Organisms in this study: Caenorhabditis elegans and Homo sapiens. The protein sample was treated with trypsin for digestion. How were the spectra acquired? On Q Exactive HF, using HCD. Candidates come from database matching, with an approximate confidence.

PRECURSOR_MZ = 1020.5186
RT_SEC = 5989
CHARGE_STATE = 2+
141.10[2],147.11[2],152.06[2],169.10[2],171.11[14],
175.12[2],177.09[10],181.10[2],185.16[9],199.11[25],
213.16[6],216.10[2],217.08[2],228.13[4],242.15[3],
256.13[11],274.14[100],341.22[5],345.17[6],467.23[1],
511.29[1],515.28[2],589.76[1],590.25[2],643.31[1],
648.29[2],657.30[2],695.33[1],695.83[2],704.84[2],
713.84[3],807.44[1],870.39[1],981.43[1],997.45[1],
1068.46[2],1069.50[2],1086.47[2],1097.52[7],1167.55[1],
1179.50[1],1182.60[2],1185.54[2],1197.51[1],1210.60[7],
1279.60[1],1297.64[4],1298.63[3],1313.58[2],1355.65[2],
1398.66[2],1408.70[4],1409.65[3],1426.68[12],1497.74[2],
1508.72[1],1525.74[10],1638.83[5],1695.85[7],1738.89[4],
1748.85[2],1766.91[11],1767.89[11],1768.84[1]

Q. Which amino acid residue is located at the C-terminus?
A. Glycine (G).

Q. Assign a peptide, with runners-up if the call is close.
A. IVQSTTNSEHLSEVLGAPTG (confidence 99%)

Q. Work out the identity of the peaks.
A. 141.10 -> internal AP-CO; 169.10 -> internal AP; 171.11 -> internal LG; 177.09 -> y2; 181.10 -> internal PT-H2O; 185.16 -> a2; 199.11 -> internal PT; 213.16 -> b2; 216.10 -> internal QS; 217.08 -> internal SE; 228.13 -> internal VQ; 242.15 -> internal LGA; 256.13 -> y3-H2O; 274.14 -> y3; 341.22 -> b3; 345.17 -> y4; 467.23 -> internal SEHL; 511.29 -> b5-H2O; 515.28 -> y6; 704.84 -> b13-H2O^2; 713.84 -> b13^2; 1097.52 -> b10; 1182.60 -> a11; 1210.60 -> b11; 1279.60 -> b12-H2O; 1297.64 -> b12; 1409.65 -> b13-NH3; 1426.68 -> b13; 1497.74 -> a14; 1508.72 -> b14-NH3; 1525.74 -> b14; 1638.83 -> b15; 1695.85 -> b16; 1738.89 -> a17; 1766.91 -> b17

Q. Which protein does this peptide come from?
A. EGF-like domain-containing protein (kola-2, Q21850, Caenorhabditis elegans), residues 1058 to 1077.

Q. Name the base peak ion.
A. The signal at m/z 274.14 is annotated y3: the last 3 residues (PTG), charge 1+.

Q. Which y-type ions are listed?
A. y2, y3, y4 and y6.